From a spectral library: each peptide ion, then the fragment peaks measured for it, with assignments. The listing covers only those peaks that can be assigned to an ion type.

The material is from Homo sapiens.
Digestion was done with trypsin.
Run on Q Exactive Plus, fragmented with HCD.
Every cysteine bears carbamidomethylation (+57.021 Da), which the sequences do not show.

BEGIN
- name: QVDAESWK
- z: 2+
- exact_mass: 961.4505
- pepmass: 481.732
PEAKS
72.081=49.4 <Imm-V>
84.045=24.2 <Imm-E-18>
84.081=37.4 <Imm-K-17>
88.039=17.9 <Imm-D>
101.071=19.9 <a1>
102.055=11.0 <Imm-E>
129.102=60.2 <y1-18>
130.086=32.2 <y1-17>
147.113=67.5 <y1>
159.076=16.9 <internal DA-28>
159.091=30.8 <Imm-W>
187.071=9.9 <internal DA>
200.139=45.8 <a2>
210.124=14.6 <b2-18>
211.107=28.4 <b2-17>
326.133=26.2 <b3-17>
333.191=24.0 <y2>
420.223=39.8 <y3>
472.726=100.0 <p-18^2>
525.226=11.3 <b5-18>
549.266=28.8 <y4>
612.260=14.3 <b6-18>
620.303=33.0 <y5>
735.330=77.4 <y6>
END
How sure: 0.99

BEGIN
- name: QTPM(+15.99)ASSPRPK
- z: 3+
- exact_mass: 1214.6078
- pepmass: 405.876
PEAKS
101.071=36.0 <a1>
129.102=100.0 <y1-18>
130.086=34.2 <y1-17>
147.113=62.0 <y1>
212.103=11.9 <b2-18>
493.756=12.1 <y9^2>
497.319=22.2 <y4>
584.348=13.5 <y5>
671.381=13.3 <y6>
742.412=14.4 <y7>
END
How sure: 0.99

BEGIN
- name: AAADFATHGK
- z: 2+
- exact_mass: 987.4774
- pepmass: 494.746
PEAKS
74.061=9.2 <Imm-T>
84.081=28.8 <Imm-K-17>
110.071=17.0 <Imm-H>
115.087=81.0 <a2>
120.081=19.3 <Imm-F>
129.102=35.9 <y1-18>
130.086=11.1 <y1-17>
143.081=100.0 <b2>
147.113=20.0 <y1>
214.119=15.6 <b3>
258.108=8.9 <internal AAD>
329.145=8.1 <b4>
341.193=19.2 <y3>
423.709=19.5 <y8^2>
442.242=15.0 <y4>
459.226=13.0 <y9^2>
513.280=20.2 <y5>
660.347=25.5 <y6>
775.374=32.4 <y7>
846.412=35.5 <y8>
END
How sure: 0.99